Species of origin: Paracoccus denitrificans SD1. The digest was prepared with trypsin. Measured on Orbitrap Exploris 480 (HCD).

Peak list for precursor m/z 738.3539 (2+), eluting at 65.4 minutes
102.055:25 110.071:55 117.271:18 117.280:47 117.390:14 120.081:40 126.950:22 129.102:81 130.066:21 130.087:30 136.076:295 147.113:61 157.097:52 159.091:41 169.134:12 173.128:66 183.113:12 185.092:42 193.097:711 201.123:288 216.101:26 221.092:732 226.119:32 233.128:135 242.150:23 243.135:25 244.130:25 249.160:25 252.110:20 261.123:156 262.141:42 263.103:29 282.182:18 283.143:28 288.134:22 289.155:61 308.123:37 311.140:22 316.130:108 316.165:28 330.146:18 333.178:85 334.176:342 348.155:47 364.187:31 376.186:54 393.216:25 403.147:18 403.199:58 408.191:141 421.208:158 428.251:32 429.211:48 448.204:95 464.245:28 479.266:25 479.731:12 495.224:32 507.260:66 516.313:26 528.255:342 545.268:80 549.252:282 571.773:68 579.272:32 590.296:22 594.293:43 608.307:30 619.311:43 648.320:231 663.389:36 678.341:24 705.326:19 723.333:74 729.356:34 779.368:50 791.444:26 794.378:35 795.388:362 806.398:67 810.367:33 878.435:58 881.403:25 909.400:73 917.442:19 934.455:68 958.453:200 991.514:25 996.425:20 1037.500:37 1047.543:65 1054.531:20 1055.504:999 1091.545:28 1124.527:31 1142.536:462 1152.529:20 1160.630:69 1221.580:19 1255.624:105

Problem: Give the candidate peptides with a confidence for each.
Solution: {"GYLSPYFVTN(deam)ADK": "99%"}

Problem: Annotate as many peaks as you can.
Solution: immonium F at 120.08, y1-H2O+ at 129.10, y1-NH3+ at 130.09, immonium Y at 136.08, y1+ at 147.11, SP-CO internal at 157.10, LS-CO internal at 173.13, LS-H2O internal at 183.11, SP internal at 185.09, a2+ at 193.10, LS internal at 201.12, b2+ at 221.09, PY-CO internal at 233.13, y2-H2O+ at 244.13, PY internal at 261.12, y2+ at 262.14, YF-CO internal at 283.14, YF internal at 311.14, b3-H2O+ at 316.17, SPY-H2O internal at 330.15, y3+ at 333.18, b3+ at 334.18, SPY internal at 348.16, YLS internal at 364.19, a4+ at 393.22, TN(deam)AD internal at 403.15, b4-H2O+ at 403.20, PYF internal at 408.19, b4+ at 421.21, y4+ at 448.20, y8++ at 479.73, SPYF internal at 495.22, PYFV internal at 507.26, y9++ at 528.26, y5+ at 549.25, y10++ at 571.77, PYFVT internal at 608.31, y11-H2O++ at 619.31, y6+ at 648.32, PYFVTN(deam) internal at 723.33, parent-H2O++ at 729.36, y7+ at 795.39, y8+ at 958.45, y9-H2O+ at 1037.50, y9+ at 1055.50, y10-H2O+ at 1124.53, y10+ at 1142.54, y11+ at 1255.62

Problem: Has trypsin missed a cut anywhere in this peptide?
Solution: Count: 0.

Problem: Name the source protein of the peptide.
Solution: Chaperonin GroEL (groEL1, A1B877), residues 198 to 210.

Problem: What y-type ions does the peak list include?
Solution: y1, y2, y3, y4, y5, y6, y7, y8, y9, y10 and y11.